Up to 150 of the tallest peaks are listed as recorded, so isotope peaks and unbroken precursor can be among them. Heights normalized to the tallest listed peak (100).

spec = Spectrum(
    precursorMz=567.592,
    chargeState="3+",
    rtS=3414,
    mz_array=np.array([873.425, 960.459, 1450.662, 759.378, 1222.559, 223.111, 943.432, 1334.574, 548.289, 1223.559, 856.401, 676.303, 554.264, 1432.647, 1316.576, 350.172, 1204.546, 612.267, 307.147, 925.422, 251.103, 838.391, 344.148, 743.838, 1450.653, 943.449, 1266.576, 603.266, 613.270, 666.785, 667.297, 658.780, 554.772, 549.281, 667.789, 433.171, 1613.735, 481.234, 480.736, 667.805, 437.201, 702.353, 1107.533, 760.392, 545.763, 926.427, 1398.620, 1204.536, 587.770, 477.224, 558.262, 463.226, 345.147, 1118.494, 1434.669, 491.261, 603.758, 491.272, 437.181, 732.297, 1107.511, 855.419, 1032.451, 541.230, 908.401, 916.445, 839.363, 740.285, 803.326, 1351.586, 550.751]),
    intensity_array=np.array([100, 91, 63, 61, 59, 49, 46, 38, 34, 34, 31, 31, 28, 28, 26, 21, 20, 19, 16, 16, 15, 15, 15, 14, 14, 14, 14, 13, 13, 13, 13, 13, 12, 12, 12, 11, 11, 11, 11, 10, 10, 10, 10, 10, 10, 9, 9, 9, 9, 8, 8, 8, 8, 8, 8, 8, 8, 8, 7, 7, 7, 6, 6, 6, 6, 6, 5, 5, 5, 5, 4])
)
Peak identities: y2 = 307.147, y4 = 491.261, y5 = 548.289, y7 = 702.353, y8 = 759.378, y9 = 873.425, y10 = 960.459, y10^2 = 480.736, y11 = 1107.533, y11^2 = 554.264, y12 = 1222.559, y13 = 1351.586, y13^2 = 676.303, y14 = 1450.662, y15 = 1613.735, b2 = 251.103, b3 = 350.172, y9-18 = 855.419, y9-17 = 856.401, y10-17 = 943.432, y11-17^2 = 545.763, y12-18 = 1204.546, y12-17^2 = 603.266, y13-17 = 1334.574, y13-18^2 = 667.297, y14-18 = 1432.647, a2 = 223.111, int(VED) = 344.148, y10^2+i = 481.234, y13-18^2+i = 667.805, y12+i = 1223.559
Candidates, best first:
#1 SYVEDFSNGT[Dehydrated]AGALC[Carbamidomethyl]K, fairly confident, 85%
Theoretical neutral mass: 1699.7512 Da; Intensity explained: 69%; Cleavages seen: 12 of 15; Precursor neutral mass: 1699.754 Da; Order not shown by the fragments: T10-A11, A13-L14, C15-K16

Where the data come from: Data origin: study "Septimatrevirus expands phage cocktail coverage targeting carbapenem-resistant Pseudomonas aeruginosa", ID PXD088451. Digestion: trypsin. Source instrument: timsTOF HT.